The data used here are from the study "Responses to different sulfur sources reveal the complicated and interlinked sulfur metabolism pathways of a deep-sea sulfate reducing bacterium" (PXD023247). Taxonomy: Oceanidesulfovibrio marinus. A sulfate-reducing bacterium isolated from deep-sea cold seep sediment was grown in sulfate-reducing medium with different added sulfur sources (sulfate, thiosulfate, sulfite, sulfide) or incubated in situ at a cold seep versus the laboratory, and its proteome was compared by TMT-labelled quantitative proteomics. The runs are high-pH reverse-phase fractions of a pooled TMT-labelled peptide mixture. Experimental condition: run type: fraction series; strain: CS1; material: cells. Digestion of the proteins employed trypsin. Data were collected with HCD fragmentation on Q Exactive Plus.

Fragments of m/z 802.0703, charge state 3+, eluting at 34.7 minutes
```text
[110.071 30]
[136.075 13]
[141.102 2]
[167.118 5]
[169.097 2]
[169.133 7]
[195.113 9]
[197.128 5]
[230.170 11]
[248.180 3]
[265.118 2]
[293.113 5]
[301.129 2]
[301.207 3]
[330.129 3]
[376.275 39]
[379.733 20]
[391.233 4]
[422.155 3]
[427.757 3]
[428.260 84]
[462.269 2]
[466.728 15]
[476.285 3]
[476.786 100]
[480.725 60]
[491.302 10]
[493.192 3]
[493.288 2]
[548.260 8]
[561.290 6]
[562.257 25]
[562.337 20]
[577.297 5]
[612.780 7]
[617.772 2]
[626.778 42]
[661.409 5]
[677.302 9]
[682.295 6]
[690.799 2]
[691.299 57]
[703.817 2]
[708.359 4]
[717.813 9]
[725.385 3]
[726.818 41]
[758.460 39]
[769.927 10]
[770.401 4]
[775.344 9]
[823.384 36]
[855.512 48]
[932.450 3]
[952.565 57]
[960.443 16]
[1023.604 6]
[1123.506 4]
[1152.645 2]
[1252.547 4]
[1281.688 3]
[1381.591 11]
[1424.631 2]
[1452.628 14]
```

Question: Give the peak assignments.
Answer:
476.786 → y_7 2+
428.260 → y_6 2+
480.725 → b_6 2+
952.565 → y_7
691.299 → b_9 2+
855.512 → y_6
626.778 → b_8 2+
726.818 → b_10 2+
758.460 → y_5
376.275 → y_1
823.384 → b_5
110.071 → immonium H
562.257 → b_7 2+
562.337 → y_3
379.733 → y_5 2+
960.443 → b_6
1452.628 → b_10
136.075 → immonium Y
1381.591 → b_9
230.170 → cleaved tag
491.302 → y_2
717.813 → b_10-H2O 2+
195.113 → internal PP
775.344 → b_11 2+
169.133 → internal PV-CO
1023.604 → y_8
682.295 → b_9-H2O 2+
561.290 → b_3
577.297 → internal PPPVAD
167.118 → internal PP-CO
197.128 → internal PV
661.409 → y_4
293.113 → internal YE
1123.506 → b_7
708.359 → b_4
1252.547 → b_8
391.233 → internal PPPV
422.155 → internal YEE
330.129 → internal EEA
1281.688 → y_10
493.192 → internal YEEA
301.207 → b_1
932.450 → a_6
1152.645 → y_9
265.118 → internal YE-CO
1424.631 → a_10
169.097 → internal AP
141.102 → internal AP-CO
301.129 → internal HY
617.772 → b_8-H2O 2+
462.269 → internal PPPVA

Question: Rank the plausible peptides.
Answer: [+229.1629]-AMEFDHYEEAPPPVADK[+229.1629] (confidence 0.99)

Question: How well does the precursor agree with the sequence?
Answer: Calculated m/z 802.0680 implies an error of +2.8 ppm.

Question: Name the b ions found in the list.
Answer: b1, b3, b4, b5, b6, b7, b8, b9, b10 and b11.